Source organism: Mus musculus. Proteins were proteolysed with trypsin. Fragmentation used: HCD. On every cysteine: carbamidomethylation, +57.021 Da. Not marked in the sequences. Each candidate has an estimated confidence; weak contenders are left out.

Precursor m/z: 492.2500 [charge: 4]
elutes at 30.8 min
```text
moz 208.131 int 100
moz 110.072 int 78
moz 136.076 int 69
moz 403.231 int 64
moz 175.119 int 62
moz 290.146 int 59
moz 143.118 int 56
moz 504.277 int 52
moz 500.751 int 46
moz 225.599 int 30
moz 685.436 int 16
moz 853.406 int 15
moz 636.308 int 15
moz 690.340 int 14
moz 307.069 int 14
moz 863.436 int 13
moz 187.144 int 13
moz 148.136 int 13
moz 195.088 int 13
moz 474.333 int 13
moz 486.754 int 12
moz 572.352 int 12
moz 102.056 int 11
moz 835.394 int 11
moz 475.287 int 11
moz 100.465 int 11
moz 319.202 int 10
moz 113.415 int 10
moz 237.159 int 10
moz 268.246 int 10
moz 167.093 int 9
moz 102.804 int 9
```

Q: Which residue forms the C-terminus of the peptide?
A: The residue is arginine (R).

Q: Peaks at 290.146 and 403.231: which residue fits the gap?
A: The separation is 113.085, consistent with leucine or isoleucine (L/I) at residue mass 113.084.

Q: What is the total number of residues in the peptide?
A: 18 amino acid residues.

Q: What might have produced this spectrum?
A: GLGHGVDLNHIYGETLDR - secure

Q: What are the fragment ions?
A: 102.056 = immonium E; 110.072 = immonium H; 136.076 = immonium Y; 143.118 = a2; 167.093 = int(GH-CO); 175.119 = y1; 195.088 = int(GH); 290.146 = y2; 403.231 = y3; 500.751 = b10²⁺; 504.277 = y4; 636.308 = b7; 690.340 = y6; 835.394 = y7-H2O; 853.406 = y7; 863.436 = b9

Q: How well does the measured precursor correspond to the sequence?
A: The m/z calculates to 492.2499, so the error is +0.2 ppm.

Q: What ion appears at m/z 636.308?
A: The ion b7 accounts for m/z 636.308: the first 7 residues (GLGHGVD), charge 1+.